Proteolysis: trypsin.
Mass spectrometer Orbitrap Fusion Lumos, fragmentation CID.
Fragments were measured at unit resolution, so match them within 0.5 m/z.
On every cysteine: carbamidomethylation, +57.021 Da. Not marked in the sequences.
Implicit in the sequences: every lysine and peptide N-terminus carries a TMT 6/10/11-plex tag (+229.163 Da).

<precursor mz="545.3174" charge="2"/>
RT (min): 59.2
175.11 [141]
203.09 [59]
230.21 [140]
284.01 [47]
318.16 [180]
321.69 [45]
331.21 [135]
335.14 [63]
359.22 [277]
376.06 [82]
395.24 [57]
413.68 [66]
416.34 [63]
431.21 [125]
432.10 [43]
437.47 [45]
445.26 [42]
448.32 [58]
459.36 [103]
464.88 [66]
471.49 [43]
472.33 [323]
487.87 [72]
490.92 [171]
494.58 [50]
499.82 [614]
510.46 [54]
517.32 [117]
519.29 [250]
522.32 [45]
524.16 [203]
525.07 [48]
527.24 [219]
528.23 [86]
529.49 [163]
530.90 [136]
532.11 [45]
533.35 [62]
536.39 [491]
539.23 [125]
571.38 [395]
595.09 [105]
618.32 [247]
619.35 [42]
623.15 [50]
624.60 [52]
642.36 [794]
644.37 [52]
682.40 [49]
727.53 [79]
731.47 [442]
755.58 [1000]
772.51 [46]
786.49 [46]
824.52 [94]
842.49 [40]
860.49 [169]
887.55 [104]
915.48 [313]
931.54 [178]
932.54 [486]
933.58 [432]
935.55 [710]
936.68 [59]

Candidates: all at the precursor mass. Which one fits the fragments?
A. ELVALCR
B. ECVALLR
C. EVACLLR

Choice A (ELVALCR). The number of matched b and y ions is 12 for A, 8 for B and 5 for C.

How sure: secure
Ion assignments:
ion	m/z
y(1)	175.11
y(2)-NH3	318.16
a(1)	331.21
y(2)	335.14
b(1)	359.22
y(3)-NH3	431.21
y(3)-NH3 M+1	432.10
y(3)	448.32
b(2)	472.33
y(4)	519.29
p-H2O²⁺	536.39
b(3)	571.38
y(5)	618.32
y(5) M+1	619.35
b(4)	642.36
a(5)	727.53
y(6)	731.47
b(5)	755.58
a(6)	887.55
b(6)	915.48